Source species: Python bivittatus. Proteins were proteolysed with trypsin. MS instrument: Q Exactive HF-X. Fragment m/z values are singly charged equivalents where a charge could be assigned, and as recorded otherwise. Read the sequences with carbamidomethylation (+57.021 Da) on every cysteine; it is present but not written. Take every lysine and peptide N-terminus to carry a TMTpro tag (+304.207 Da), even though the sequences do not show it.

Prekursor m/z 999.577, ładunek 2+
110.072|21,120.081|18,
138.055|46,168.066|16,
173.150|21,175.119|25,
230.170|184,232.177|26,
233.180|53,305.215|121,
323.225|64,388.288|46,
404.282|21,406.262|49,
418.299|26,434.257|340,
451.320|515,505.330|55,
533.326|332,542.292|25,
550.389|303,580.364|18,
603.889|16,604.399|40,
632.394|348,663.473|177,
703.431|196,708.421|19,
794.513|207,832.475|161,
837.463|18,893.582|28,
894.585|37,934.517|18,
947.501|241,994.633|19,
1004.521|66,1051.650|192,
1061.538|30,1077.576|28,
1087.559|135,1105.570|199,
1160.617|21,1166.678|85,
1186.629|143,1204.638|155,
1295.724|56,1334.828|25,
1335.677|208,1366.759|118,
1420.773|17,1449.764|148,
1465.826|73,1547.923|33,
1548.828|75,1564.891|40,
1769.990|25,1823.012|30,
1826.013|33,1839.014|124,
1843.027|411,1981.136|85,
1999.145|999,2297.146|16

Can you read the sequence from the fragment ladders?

The precursor ion at m/z 999.577 carries charge 2+, so its neutral mass is 1997.139 Da.

y ions, from the C-terminus, starting at water plus a proton (19.018):
y1 451.320: +432.302 = K(+304.21)
y2 550.389: +99.069 = V
y3 663.473: +113.084 = L/I
y4 794.513: +131.040 = M
y5 893.582: +99.069 = V
y6 994.633: +101.051 = T
y7 1051.650: +57.017 = G
y8 1166.678: +115.028 = D
y9 1295.724: +129.046 = E
y10 1366.759: +71.035 = A
y11 1465.826: +99.067 = V
y12 1564.891: +99.065 = V
MH+ exceeds the last y ion by 433.26, corresponding to E with the terminal +304.21

b ions read from the N-terminal end; the starting point is a proton (1.007):
b1 434.257: +433.250 = E with the terminal +304.21
b2 533.326: +99.069 = V
b3 632.394: +99.068 = V
b4 703.431: +71.037 = A
b5 832.475: +129.044 = E
b6 947.501: +115.026 = D
b7 1004.521: +57.020 = G
b8 1105.570: +101.049 = T
b9 1204.638: +99.068 = V
b10 1335.677: +131.039 = M
Step from the last b ion to MH+ less water: 644.46 = a stretch of undetermined residues

It matches EVVAEDGTVMIVK, which is 1997.136 Da by calculation. Telling L from I takes more than these masses.

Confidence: high
Assignments: tag ion 305.215, a_1 406.262, b_1 434.257, y_1 451.320, a_2 505.330, b_2 533.326, y_2 550.389, a_3 604.399, b_3 632.394, y_3 663.473, b_4 703.431, y_4 794.513, b_5 832.475, y_5 893.582, b_6 947.501, y_6 994.633, b_7 1004.521, y_7 1051.650, a_8 1077.576, b_8-H2O 1087.559, b_8 1105.570, y_8 1166.678, b_9-H2O 1186.629, b_9 1204.638, y_9 1295.724, b_10 1335.677, y_10 1366.759, y_11 1465.826, y_12 1564.891